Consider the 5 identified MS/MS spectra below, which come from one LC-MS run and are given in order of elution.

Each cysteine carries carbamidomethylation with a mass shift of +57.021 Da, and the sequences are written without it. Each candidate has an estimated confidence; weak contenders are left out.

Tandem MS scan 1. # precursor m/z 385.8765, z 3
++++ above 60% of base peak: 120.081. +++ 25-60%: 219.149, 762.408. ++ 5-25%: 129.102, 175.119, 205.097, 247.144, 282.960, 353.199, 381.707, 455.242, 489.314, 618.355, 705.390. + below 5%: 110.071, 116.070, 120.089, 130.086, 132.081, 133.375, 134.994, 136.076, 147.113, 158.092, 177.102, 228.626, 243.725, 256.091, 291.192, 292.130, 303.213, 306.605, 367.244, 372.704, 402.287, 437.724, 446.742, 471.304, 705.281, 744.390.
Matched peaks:
imm F 120.081
y1-NH3 158.092
y1 175.119
internal-FG-CO 177.102
internal-FG 205.097
a2 219.149
b2 247.144
internal-FGS 292.130
y2 303.213
y6++ 353.199
y7-H2O++ 372.704
y7++ 381.707
y3 402.287
y8++ 455.242
y4-H2O 471.304
y4 489.314
y5 618.355
y6 705.390
y7-H2O 744.390
y7 762.408
Assignment: FVFGSESVKR
Match confidence: 99%
Formula: C53H82N14O15
Calculated mass: 1154.6084 Da
Error: -0.6 ppm
Intensity explained: 87%

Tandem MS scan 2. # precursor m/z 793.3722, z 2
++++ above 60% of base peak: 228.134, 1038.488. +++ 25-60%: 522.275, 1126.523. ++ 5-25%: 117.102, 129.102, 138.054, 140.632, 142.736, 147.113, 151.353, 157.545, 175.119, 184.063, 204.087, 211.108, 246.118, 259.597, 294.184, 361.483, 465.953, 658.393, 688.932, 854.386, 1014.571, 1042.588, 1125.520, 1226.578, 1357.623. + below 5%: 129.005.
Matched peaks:
y1-H2O 129.102
y1 147.113
b2-NH3 211.108
b2 228.134
y2 294.184
y4 522.275
y10 1038.488
y11 1125.520
y11 isotope 1126.523
y12 1226.578
y13 1357.623
Assignment: VQMTSPSSTGSPMFK picked at isotope +1
Match confidence: 90%
Formula: C67H109N17O23S2
Calculated mass: 1583.7324 Da
Intensity explained: 67%

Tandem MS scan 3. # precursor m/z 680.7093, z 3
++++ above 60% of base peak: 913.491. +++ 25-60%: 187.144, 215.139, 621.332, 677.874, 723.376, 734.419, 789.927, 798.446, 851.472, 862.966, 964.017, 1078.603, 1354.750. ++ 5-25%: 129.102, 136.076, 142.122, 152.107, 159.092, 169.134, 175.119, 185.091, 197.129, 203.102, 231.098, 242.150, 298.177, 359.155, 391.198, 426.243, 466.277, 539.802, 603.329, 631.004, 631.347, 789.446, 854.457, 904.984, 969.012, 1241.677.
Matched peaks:
imm Y 136.076
y1 175.119
internal-TT-H2O 185.091
a2 187.144
b2-H2O 197.129
internal-TT 203.102
b2 215.139
internal-TE 231.098
internal-QI 242.150
b3-H2O 298.177
internal-TEQ 359.155
internal-LYN 391.198
y6++ 426.243
y3 466.277
y8++ 539.802
y9++ 621.332
y10++ 677.874
y5 723.376
y11++ 734.419
y12-H2O++ 789.446
y12-NH3++ 789.927
y12++ 798.446
y6 851.472
y13-NH3++ 854.457
y13++ 862.966
y14-NH3++ 904.984
y14++ 913.491
y15++ 964.017
y8 1078.603
y9 1241.677
y10 1354.750
Assignment: LTTEQILYNIKQEYKR
Match confidence: 99%
Formula: C92H150N24O28
Calculated mass: 2039.1051 Da
Error: +0.5 ppm
Intensity explained: 87%

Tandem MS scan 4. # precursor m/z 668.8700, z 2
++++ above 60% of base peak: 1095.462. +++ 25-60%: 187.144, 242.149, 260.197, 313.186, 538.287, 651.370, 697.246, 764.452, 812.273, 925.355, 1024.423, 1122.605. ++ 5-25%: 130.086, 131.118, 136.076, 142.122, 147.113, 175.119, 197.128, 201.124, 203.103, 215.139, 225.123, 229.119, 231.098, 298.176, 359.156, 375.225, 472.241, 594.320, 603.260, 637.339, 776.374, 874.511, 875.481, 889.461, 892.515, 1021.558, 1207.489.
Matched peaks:
y1-NH3 130.086
imm Y 136.076
y1 147.113
a2 187.144
b2-H2O 197.128
b2 215.139
y2 260.197
b3-H2O 298.176
internal-TEQ 359.156
y3 375.225
internal-TEQI 472.241
y4 538.287
y5 651.370
y6 764.452
y7-NH3 875.481
y7 892.515
y8 1021.558
y9 1122.605
Assignment: LTTEQILYN[Deamidated]IK
Match confidence: 99%
Formula: C61H101N13O20
Calculated mass: 1335.7286 Da
Error: -2.3 ppm
Intensity explained: 40%

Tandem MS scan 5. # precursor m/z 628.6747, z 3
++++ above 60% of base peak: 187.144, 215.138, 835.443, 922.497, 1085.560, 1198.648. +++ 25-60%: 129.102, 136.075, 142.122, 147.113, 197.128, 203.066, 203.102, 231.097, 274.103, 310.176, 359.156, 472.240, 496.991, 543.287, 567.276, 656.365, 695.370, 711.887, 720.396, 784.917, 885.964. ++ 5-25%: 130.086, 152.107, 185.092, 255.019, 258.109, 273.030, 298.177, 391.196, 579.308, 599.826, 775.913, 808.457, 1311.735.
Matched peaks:
y1-H2O 129.102
y1-NH3 130.086
imm Y 136.075
y1 147.113
internal-TT-H2O 185.092
a2 187.144
b2-H2O 197.128
internal-TT 203.102
b2 215.138
internal-TE 231.097
internal-EQ 258.109
b3-H2O 298.177
y2 310.176
internal-TEQ 359.156
internal-LYN 391.196
internal-TEQI 472.240
y8++ 543.287
y4 567.276
y9++ 599.826
y10++ 656.365
y5 695.370
y11-NH3++ 711.887
y11++ 720.396
y12-H2O++ 775.913
y12++ 784.917
y6 808.457
y13++ 835.443
y14++ 885.964
y7 922.497
y8 1085.560
y9 1198.648
y10 1311.735
Assignment: LTTEQILYNIKQEYK
Match confidence: 99%
Formula: C86H138N20O27
Calculated mass: 1883.0040 Da
Error: -0.9 ppm
Intensity explained: 86%

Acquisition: Source organism: Homo sapiens. Peptides were produced with trypsin as the protease. The experiment used HCD for fragmentation.